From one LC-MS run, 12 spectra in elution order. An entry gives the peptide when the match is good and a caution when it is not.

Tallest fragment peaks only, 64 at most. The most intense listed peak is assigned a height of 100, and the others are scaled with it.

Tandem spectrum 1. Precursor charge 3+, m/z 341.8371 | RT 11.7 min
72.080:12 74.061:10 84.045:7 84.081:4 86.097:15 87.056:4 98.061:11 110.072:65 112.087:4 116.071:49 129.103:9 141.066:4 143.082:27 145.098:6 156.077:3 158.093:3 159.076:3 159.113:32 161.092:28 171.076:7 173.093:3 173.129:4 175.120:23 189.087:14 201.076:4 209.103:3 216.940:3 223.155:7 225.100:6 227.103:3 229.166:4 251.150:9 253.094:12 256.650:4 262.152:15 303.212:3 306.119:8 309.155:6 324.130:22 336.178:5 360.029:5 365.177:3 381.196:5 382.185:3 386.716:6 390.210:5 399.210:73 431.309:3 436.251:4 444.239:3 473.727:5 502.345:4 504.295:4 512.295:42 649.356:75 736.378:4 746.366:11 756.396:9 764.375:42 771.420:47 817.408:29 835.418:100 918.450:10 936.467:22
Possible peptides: unidentified

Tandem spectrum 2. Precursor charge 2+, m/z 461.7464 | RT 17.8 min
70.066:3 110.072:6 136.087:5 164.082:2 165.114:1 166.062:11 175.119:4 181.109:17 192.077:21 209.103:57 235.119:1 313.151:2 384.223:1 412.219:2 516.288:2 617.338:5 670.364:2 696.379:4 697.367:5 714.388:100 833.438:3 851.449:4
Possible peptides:
1) AHPTNVQR (95%)
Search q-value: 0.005
Labelled peaks:
70.066  imm. P
110.072  imm. H
175.119  y1
181.109  a2
209.103  b2
235.119  internal HP
313.151  internal PTN
412.219  internal PTNV
516.288  y4
617.338  y5
696.379  y6-H2O
697.367  y6-NH3
714.388  y6
833.438  y7-H2O
851.449  y7

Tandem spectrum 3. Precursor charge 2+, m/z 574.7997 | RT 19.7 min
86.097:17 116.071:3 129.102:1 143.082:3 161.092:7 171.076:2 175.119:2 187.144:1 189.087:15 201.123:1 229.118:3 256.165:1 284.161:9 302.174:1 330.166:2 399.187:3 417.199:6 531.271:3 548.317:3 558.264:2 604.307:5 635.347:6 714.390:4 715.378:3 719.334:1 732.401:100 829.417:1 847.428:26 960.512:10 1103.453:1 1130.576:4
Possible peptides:
1) STIDPSGTRSK (99%)
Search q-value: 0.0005
Labelled peaks:
86.097  imm. L/I
129.102  y1-H2O
161.092  a2
171.076  b2-H2O
189.087  b2
201.123  internal ID-CO
229.118  internal ID
284.161  b3-H2O
302.174  b3
330.166  internal TID
399.187  b4-H2O
417.199  b4
548.317  y5
635.347  y6
714.390  y7-H2O
715.378  y7-NH3
732.401  y7
829.417  y8-H2O
847.428  y8
960.512  y9

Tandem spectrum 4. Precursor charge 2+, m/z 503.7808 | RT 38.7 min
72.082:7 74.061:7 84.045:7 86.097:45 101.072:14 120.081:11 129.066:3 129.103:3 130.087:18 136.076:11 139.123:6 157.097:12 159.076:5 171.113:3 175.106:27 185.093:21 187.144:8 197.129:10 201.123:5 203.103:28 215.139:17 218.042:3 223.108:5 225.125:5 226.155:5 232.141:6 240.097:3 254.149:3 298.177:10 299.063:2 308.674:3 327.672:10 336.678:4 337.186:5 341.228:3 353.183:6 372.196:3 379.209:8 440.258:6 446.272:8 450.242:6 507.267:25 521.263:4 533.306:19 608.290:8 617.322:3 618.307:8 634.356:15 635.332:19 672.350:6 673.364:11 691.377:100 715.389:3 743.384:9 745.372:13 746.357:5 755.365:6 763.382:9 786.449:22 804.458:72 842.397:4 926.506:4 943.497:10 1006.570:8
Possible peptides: none found

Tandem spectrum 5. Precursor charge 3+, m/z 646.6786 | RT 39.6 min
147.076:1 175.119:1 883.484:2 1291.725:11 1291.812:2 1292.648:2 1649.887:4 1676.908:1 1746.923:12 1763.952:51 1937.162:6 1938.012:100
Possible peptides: no reliable match

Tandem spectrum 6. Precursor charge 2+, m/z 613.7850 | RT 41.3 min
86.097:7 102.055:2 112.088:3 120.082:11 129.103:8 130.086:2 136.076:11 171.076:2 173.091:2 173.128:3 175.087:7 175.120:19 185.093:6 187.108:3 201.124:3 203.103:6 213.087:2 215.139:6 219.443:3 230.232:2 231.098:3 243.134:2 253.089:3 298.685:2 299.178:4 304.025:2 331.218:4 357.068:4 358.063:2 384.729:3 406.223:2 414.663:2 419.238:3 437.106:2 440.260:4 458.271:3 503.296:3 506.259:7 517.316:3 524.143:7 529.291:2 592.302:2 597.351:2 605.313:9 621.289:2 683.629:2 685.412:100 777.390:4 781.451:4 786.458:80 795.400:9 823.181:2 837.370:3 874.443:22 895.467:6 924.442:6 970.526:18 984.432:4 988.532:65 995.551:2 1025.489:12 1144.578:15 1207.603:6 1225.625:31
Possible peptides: not identified

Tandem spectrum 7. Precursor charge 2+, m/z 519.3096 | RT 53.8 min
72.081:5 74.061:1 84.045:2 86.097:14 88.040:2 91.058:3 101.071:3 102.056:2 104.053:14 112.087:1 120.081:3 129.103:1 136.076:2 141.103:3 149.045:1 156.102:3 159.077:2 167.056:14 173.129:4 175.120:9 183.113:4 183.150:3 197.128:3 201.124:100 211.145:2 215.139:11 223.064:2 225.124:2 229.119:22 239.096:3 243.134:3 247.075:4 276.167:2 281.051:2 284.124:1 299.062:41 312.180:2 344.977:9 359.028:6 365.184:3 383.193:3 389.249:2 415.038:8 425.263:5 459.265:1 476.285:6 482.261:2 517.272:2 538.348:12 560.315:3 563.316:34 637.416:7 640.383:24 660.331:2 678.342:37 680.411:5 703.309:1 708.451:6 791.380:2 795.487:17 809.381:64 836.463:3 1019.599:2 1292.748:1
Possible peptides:
1) ELSAVLIHR (98%)
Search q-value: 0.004
Labelled peaks:
72.081  imm. V
84.045  imm. E-H2O
86.097  imm. L/I
102.056  a1
112.087  imm. R-NH3
175.120  y1
215.139  a2
225.124  b2-H2O
243.134  b2
312.180  y2
383.193  b4-H2O
425.263  y3
482.261  b5-H2O
538.348  y4
637.416  y5
708.451  y6
795.487  y7
Probable second peptide in the scan: DIMDSSLTR (2+, m/z 519.25): b2 229.119, y2 276.167, y3 389.249, y4 476.285, y5 563.316, y6 678.342, y7 809.381

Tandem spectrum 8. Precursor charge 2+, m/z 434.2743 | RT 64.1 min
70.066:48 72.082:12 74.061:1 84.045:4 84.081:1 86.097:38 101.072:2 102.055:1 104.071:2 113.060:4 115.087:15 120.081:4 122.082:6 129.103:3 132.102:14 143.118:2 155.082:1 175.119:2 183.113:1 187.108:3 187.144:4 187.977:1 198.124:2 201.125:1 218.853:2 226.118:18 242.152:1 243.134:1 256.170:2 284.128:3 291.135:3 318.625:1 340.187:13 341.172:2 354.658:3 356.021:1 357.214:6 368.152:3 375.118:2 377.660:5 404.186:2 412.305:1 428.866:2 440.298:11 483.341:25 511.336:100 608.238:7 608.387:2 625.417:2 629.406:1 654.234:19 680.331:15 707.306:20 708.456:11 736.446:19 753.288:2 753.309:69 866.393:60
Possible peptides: unknown

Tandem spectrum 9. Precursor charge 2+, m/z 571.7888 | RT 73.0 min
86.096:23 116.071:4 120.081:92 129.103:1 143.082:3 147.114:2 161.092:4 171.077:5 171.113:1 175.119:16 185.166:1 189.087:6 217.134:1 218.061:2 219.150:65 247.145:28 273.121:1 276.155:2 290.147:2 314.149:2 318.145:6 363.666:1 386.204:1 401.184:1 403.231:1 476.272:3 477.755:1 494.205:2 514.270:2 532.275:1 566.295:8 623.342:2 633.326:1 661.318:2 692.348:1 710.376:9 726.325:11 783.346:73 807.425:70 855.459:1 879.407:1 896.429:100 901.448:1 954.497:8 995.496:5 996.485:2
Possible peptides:
1) STFPSFSLEK (95%)
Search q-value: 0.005
Labelled peaks:
86.096  imm. L/I
120.081  imm. F
129.103  y1-H2O
147.114  y1
161.092  a2
171.077  b2-H2O
189.087  b2
276.155  y2
318.145  b3-H2O
476.272  y4
477.755  y8 2+
532.275  internal PSFSL
623.342  y5
661.318  internal PSFSLE
710.376  y6
807.425  y7
954.497  y8
996.485  b9

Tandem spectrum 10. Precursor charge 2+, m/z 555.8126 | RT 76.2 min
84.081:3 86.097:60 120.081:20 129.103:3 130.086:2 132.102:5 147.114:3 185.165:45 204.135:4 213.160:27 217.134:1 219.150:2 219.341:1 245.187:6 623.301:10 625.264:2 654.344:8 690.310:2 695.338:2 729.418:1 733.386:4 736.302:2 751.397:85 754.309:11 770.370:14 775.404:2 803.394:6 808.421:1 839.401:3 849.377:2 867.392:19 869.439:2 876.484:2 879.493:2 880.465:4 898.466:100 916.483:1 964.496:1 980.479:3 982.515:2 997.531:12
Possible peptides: unassigned

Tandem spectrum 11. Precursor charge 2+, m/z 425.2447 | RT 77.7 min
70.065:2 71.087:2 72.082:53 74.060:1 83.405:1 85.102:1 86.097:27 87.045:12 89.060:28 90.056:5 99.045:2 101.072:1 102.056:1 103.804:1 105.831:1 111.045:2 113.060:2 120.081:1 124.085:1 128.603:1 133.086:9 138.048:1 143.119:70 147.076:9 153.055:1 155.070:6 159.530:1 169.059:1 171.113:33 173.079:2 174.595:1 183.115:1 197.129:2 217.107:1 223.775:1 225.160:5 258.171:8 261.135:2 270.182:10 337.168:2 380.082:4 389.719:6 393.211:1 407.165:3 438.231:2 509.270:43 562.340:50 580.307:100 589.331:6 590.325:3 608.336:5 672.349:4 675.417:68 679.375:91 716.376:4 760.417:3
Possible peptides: no peptide assigned

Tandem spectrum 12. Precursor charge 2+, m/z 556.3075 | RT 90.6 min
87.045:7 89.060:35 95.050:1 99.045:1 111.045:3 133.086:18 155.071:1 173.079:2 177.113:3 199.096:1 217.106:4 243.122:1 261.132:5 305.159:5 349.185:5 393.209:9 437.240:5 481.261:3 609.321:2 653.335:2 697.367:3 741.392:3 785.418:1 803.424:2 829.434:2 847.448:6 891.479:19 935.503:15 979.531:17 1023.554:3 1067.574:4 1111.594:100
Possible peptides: not identified

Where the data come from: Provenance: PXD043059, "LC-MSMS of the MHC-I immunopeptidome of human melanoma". Sample organism: Homo sapiens. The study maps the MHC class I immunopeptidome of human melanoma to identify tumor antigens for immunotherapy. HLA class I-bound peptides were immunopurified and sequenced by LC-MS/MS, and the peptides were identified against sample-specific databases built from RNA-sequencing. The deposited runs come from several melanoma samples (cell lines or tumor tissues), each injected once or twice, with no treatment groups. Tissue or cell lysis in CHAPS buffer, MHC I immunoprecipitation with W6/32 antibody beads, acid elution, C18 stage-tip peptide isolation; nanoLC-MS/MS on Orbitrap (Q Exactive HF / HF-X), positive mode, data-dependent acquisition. Recorded for this sample: extract: MHC class I immunoprecipitated peptides. The peptides under study were measured in the absence of a protease digestion step.